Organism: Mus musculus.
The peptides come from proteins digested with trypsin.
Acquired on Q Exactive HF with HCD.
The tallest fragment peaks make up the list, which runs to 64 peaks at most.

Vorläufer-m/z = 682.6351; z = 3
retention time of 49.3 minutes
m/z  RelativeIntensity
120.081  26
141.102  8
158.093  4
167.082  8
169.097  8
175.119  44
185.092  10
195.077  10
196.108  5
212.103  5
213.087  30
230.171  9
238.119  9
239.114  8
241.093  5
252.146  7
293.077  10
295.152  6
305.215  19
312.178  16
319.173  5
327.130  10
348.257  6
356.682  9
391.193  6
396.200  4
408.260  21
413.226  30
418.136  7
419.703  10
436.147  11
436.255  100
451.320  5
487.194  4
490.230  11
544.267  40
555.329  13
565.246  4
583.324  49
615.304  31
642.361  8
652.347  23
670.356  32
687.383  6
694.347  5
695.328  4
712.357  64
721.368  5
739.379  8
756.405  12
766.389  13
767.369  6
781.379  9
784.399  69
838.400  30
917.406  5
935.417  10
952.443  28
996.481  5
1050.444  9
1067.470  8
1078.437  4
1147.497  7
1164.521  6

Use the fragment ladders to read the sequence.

Neutral mass 2044.883 Da (precursor m/z 682.6351, 3+).

y series, read from the C-terminus, starting from water plus a proton (19.018):
y1 175.119: +156.101 = R
y2 312.178: +137.059 = H
y3 413.226: +101.048 = T
y4 544.267: +131.041 = M
y5 615.304: +71.037 = A
y6 712.357: +97.053 = P
From the end of the y ladder to the whole peptide (MH+): 1333.53 = an unresolved gap

b ladder, read from the N-terminal end, beginning with a proton (1.007):
b1 436.255: +435.248 = M with the terminal +304.21
b2 583.324: +147.069 = F
b3 670.356: +87.032 = S
b4 784.399: +114.043 = N
b6 996.481: +212.082 = a gap (could be D + P, in either order)

From b 996.481, y 712.357 and the neutral mass: 338.06 = an unresolved gap

Together the steps give [+304.2071]-MFSN(212.082 Da)(338.06 Da)PAMTHR, with each open stretch written as its mass.

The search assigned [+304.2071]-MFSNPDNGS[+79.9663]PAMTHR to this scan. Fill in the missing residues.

- PD: calculated 212.080, observed 212.082
- NGS[+79.9663]: calculated 338.063, observed 338.06
Peptide mass: 2044.882 Da (calculated).

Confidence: 99%
Annotated peaks: 175.12 y1 | 312.18 y2 | 413.23 y3 | 544.27 y4 | 615.30 y5 | 712.36 y6 | 356.68 y6^2+ | 436.26 b1 | 583.32 b2 | 670.36 b3 | 784.40 b4 | 996.48 b6 | 158.09 y1-NH3 | 295.15 y2-NH3 | 396.20 y3-NH3 | 694.35 y6-H2O | 695.33 y6-NH3 | 781.38 y7-H3PO4 | 391.19 y7-H3PO4^2+ | 838.40 y8-H3PO4 | 419.70 y8-H3PO4^2+ | 952.44 y9-H3PO4 | 1067.47 y10-H3PO4 | 1164.52 y11-H3PO4 | 652.35 b3-H2O | 766.39 b4-H2O | 767.37 b4-NH3 | 408.26 a1 | 555.33 a2 | 642.36 a3 | 756.41 a4 | 141.10 PA-CO internal | 169.10 PA internal | 185.09 PD-CO internal | 212.10 NP internal | 213.09 PD internal | 239.11 TH internal | 327.13 NPD internal | 120.08 Imm-F | 305.22 cleaved tag